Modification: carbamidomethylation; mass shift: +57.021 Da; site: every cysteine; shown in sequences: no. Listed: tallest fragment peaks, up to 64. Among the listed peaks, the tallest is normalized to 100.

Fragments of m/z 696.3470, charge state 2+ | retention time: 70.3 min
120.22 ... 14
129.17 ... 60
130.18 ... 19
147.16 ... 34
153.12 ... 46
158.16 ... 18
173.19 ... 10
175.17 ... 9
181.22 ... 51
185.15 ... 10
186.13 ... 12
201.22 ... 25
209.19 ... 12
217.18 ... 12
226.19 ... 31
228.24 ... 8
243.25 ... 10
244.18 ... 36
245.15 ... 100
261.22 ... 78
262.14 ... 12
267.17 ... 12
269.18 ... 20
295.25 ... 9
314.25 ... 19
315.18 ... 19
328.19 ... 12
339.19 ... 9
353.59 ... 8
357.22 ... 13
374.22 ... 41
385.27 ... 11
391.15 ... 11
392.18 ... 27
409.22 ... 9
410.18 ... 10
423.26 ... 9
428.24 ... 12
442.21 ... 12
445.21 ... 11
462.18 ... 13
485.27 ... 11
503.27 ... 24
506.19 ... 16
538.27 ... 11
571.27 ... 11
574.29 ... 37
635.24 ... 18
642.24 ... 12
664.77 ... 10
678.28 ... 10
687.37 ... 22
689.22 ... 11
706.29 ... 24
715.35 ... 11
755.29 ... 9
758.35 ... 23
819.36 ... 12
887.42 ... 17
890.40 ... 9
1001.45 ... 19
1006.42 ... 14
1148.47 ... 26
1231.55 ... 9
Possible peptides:
1. NATVSAFYDYLK - moderate
Precursor neutral mass: 1390.679 Da
Fragment annotation: y1 +K at 147.16 | y3 +YL at 423.26 | y4 +D at 538.27 | y8 at 1006.42 | b2 +NA at 186.13 | y1-H2O at 129.17 | y2-NH3 at 243.25 | b3-H2O at 269.18 | a2 at 158.16 | a5 at 445.21 | precursor-H2O++ at 687.37 | imm F at 120.22

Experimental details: Enzyme used for proteolysis: trypsin. Instrument = Orbitrap Fusion Lumos. The fragment scans are low resolution (about ±0.5 m/z).